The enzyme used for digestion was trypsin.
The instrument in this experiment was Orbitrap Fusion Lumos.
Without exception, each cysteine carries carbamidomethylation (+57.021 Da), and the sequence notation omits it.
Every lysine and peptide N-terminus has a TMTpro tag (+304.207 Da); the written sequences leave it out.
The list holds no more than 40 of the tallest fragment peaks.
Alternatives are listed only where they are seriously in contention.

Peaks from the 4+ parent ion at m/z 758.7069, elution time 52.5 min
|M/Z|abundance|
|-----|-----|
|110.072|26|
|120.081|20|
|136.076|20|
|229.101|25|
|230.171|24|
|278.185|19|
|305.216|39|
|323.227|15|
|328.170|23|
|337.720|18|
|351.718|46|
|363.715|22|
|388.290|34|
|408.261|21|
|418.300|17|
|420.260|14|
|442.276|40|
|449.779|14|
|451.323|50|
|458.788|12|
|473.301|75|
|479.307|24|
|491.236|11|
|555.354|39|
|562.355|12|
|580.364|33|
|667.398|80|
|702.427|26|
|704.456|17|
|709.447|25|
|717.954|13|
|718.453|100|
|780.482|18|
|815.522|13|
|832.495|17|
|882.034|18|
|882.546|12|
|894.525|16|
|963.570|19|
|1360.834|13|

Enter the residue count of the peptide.
18 residues in total.

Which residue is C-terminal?
K (lysine).

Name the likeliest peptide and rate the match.
HLFLTSKPMVYLVNLSEK - confident

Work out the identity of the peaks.
110.07 = imm H, 120.08 = imm F, 136.08 = imm Y, 229.10 = internal PM, 278.19 = b(2)++, 305.22 = cleaved tag, 328.17 = internal PMV, 351.72 = b(3)++, 408.26 = b(4)++, 442.28 = b(1)+, 449.78 = b(5)-H2O++, 451.32 = y(1)+, 458.79 = b(5)++, 479.31 = b(7)+++, 491.24 = internal PMVY, 555.35 = b(2)+, 562.36 = y(2)-H2O+, 580.36 = y(2)+, 667.40 = y(3)+, 702.43 = b(3)+, 709.45 = b(7)-H2O++, 718.45 = b(7)++, 780.48 = y(4)+, 815.52 = b(4)+, 832.50 = b(9)++, 882.03 = b(10)++, 894.53 = y(5)+, 963.57 = b(11)++